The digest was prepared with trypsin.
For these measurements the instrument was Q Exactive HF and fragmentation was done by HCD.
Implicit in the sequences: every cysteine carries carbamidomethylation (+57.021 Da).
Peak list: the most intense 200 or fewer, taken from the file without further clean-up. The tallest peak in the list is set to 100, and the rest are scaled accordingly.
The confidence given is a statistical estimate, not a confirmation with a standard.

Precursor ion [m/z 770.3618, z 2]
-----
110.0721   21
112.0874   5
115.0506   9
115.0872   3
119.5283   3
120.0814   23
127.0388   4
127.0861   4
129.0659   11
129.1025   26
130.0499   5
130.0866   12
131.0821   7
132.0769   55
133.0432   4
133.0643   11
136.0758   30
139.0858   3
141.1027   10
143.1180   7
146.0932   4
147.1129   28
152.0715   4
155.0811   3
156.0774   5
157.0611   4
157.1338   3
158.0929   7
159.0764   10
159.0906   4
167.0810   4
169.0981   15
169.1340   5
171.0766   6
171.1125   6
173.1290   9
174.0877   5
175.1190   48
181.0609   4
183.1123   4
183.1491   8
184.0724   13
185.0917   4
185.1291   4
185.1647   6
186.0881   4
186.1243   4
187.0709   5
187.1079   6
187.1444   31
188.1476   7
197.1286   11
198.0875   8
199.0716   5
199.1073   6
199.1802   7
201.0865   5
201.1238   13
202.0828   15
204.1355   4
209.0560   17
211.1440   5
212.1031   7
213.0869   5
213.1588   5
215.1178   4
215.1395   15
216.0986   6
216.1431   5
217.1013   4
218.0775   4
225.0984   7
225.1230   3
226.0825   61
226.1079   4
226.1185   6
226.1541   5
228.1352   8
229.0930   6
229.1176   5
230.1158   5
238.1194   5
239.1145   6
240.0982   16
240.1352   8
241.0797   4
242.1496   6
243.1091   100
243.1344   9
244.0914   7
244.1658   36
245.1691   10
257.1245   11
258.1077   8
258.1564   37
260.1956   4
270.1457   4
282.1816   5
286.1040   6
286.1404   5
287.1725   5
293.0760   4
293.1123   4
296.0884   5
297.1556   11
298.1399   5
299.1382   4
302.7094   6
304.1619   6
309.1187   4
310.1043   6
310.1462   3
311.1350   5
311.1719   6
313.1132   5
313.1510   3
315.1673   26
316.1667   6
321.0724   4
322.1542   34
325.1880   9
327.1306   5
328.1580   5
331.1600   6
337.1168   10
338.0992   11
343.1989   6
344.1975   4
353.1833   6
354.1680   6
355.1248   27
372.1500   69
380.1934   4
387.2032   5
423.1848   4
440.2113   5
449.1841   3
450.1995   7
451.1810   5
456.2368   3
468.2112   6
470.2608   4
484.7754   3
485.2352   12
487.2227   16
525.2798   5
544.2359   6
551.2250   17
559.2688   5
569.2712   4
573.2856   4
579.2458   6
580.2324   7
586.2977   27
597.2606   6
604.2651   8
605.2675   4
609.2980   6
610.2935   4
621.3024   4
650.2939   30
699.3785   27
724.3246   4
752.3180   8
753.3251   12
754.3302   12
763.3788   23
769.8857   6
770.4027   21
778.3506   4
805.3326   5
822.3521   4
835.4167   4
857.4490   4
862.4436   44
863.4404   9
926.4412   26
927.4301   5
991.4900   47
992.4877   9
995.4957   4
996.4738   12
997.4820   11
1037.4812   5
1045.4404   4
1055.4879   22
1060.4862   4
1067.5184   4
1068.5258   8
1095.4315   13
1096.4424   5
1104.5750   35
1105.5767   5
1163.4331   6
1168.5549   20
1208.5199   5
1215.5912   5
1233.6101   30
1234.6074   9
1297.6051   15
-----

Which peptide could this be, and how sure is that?
NQELEYIVNDM[Oxidation]R [secure]

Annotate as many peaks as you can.
112.0874: imm(R-17)
136.0758: imm(Y)
158.0929: y1-17
175.1190: y1
225.0984: b2-18
226.0825: b2-17
243.1091: b2
258.1564: y2-64
322.1542: y2
355.1248: b3-17
372.1500: b3
468.2112: b4-17
485.2352: b4
487.2227: y4-64
551.2250: y4
586.2977: y5-64
650.2939: y5
699.3785: y6-64
763.3788: y6
862.4436: y7-64
863.4404: y7-64 13C
926.4412: y7
991.4900: y8-64
992.4877: y8-64 13C
1037.4812: y8-18
1055.4879: y8
1104.5750: y9-64
1105.5767: y9-64 13C
1233.6101: y10-64
1234.6074: y10-64 13C
1297.6051: y10

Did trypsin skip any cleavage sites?
It has none.

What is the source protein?
Myosin-11 (nmy-1, Q20641, Caenorhabditis elegans), residues 916 to 927.

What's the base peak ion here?
At m/z 243.1091 the ion is b2, which denotes the first 2 residues (NQ), charge 1+.